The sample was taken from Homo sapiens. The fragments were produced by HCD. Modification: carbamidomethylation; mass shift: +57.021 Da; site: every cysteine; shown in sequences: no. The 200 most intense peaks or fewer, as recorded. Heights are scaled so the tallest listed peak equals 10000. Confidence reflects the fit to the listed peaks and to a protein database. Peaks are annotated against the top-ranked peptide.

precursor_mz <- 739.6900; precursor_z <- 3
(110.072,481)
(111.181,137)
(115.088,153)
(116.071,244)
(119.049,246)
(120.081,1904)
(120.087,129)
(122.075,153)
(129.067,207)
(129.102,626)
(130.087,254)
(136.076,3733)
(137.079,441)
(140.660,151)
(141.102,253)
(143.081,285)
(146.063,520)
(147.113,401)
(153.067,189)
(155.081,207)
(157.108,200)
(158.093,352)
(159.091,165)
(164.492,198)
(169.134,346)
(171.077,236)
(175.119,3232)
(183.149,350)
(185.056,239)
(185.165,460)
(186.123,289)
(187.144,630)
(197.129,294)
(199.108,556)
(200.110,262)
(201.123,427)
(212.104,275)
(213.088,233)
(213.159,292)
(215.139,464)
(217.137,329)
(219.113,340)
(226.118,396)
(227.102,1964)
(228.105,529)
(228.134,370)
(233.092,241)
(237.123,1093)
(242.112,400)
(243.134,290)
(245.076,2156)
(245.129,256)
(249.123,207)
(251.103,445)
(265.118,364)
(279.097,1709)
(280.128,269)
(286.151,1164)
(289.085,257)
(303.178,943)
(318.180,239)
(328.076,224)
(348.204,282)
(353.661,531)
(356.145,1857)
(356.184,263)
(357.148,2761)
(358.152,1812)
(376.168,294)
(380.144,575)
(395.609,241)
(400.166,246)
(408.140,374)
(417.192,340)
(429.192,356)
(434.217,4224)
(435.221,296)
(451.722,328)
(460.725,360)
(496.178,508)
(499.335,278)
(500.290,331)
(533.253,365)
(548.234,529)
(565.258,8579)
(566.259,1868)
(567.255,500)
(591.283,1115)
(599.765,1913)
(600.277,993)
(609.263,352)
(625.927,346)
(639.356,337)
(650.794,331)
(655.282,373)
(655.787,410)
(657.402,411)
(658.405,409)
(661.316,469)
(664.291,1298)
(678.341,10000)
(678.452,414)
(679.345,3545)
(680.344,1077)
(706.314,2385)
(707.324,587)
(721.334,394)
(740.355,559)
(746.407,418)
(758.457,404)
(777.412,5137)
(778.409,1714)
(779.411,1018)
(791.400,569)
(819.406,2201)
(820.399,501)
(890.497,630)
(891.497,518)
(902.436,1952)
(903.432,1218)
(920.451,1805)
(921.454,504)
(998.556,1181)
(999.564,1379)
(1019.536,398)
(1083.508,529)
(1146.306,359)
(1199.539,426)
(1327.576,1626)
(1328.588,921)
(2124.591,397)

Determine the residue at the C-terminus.
Arginine, i.e. R.

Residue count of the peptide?
Its length is 18 residues.

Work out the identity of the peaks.
678.341 = y(5); 565.258 = y(4); 777.412 = y(6); 434.217 = y(3); 136.076 = immonium Y; 679.345 = y(5) iso1; 175.119 = y(1); 706.314 = b(6); 819.406 = b(7); 245.076 = int(ED); 902.436 = b(8)-H2O; 599.765 = b(10)^2; 566.259 = y(4) iso1; 920.451 = b(8); 778.409 = y(6) iso1; 279.097 = int(YD); 1327.576 = b(11); 664.291 = b(11)^2; 903.432 = b(8)-H2O iso1; 286.151 = y(2)-NH3; 591.283 = b(5); 237.123 = int(TY-CO); 680.344 = y(5) iso2; 779.411 = y(6) iso2; 303.178 = y(2); 1328.588 = b(11) iso1; 187.144 = int(IT-CO); 890.497 = y(7); 707.324 = b(6) iso1; 380.144 = int(TYD); 791.400 = a(7); 353.661 = b(6)^2; 1083.508 = b(9); 548.234 = y(4)-NH3; 891.497 = y(7) iso1; 496.178 = int(HNED); 921.454 = b(8) iso1; 110.072 = immonium H; 661.316 = y(5)-NH3; 215.139 = int(IT); 185.165 = int(LV-CO); 251.103 = int(YD-CO); 137.079 = immonium Y iso1; 655.787 = b(11)-NH3^2; 1019.536 = y(8); 408.140 = int(YDE); 655.282 = b(11)-H2O^2; 533.253 = b(9)-H2O^2; 265.118 = int(TY); 460.725 = b(8)^2; 158.093 = y(1)-NH3; 183.149 = a(2); 417.192 = y(3)-NH3; 217.137 = int(LM-CO); 451.722 = b(8)-H2O^2; 435.221 = y(3) iso1; 197.129 = int(IT-H2O); 213.159 = int(LV); 243.134 = int(EL); 348.204 = b(3); 245.129 = int(LM); 157.108 = y(1)-H2O

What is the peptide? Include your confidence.
PIHNEDITYDELVLMMQR - secure, 99%